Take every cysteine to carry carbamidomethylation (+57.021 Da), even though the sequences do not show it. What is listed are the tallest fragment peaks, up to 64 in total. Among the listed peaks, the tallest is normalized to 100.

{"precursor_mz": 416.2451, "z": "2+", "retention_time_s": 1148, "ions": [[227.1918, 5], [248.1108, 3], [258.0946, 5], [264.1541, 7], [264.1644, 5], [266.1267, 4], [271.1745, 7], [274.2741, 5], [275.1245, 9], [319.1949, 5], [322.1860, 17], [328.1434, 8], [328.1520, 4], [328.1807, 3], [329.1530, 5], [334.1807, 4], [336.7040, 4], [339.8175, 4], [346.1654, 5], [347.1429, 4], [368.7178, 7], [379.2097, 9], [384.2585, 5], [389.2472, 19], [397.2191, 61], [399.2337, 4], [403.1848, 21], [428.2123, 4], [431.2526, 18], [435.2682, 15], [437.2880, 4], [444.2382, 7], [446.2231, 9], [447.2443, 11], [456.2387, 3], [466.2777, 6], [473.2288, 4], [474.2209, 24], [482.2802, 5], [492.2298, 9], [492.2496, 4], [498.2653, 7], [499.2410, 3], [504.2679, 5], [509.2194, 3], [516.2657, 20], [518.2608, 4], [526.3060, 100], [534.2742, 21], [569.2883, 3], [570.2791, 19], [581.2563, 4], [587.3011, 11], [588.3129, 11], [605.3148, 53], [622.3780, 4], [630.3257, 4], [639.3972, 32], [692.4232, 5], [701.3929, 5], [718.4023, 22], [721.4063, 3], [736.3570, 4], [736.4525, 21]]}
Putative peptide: LLAHHGAL (prob. 98%)
Modifications: none
Elemental formula: C38H62N12O9
Precursor mass error: -0.8 ppm
Cleavages seen: 4 of 7
Taxon: Caulobacter vibrioides
Precursor neutral mass: 830.476 Da
Stretches of unproven order: H5-L8
Labelled peaks: 397.2191 [y4]; 534.2742 [y5]; 605.3148 [y6]; 718.4023 [y7]; 435.2682 [b4]; 379.2097 [y4-H2O]; 266.1267 [int. HGA]; 322.1860 [int. LAH]; 403.1848 [int. AHHG]

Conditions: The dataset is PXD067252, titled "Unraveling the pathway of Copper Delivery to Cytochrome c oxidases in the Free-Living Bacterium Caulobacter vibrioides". The sample material stems from Caulobacter vibrioides NA1000. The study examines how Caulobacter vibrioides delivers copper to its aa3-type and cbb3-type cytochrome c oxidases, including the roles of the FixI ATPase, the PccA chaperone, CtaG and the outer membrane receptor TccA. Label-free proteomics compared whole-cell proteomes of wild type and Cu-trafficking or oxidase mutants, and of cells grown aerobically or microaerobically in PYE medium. Sample details: strain: NA1000; material: whole cells. Proteins were proteolysed with trypsin. Measurements were performed with timsTOF Pro as the instrument.